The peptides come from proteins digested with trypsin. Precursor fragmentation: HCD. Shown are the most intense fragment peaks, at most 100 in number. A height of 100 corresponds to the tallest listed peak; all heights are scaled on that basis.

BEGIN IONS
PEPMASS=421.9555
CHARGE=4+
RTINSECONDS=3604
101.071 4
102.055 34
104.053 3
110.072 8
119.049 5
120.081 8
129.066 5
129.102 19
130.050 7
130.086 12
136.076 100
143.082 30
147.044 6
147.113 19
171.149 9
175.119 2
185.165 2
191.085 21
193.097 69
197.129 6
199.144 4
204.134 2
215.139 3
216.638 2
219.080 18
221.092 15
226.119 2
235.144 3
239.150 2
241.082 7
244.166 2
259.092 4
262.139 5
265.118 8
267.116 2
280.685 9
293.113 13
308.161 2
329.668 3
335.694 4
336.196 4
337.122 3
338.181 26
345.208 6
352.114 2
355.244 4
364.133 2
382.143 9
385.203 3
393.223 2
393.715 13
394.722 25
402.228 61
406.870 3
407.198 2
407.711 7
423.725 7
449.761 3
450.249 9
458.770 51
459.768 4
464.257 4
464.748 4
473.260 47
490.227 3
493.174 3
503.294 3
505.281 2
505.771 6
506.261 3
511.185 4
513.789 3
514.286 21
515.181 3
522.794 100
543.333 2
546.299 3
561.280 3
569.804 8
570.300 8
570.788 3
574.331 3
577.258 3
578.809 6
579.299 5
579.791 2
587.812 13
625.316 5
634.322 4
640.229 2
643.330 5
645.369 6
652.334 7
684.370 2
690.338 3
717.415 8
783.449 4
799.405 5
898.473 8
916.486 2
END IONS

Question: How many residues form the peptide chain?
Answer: Length: 13 residues.

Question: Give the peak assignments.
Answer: {"immonium E": 102.055, "immonium M": 104.053, "y1-H2O": 129.102, "y1-NH3": 130.086, "immonium Y": 136.076, "y1": 147.113, "a2": 191.085, "b2": 219.080, "y4²⁺": 280.685, "y5²⁺": 345.208, "b3-H2O": 364.133, "b3": 382.143, "y6-H2O²⁺": 393.223, "y6-NH3²⁺": 393.715, "y6²⁺": 402.228, "y7-H2O²⁺": 449.761, "y7²⁺": 458.770, "b4-H2O": 493.174, "b4": 511.185, "y8-H2O²⁺": 514.286, "y4-NH3": 543.333, "y9-H2O²⁺": 578.809, "y9-NH3²⁺": 579.299, "y9²⁺": 587.812, "b5": 640.229, "y10-H2O²⁺": 643.330, "y10²⁺": 652.334}

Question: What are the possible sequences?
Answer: SMYEEEINETRRK (high)

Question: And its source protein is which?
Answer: Lamin-B1 (LMNB1, P20700), residues 210 to 222.

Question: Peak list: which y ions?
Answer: y1, y4, y5, y6, y7, y9 and y10.

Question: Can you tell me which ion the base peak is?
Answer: The annotation at m/z 136.076 is immonium Y, which stands for the immonium ion of tyrosine.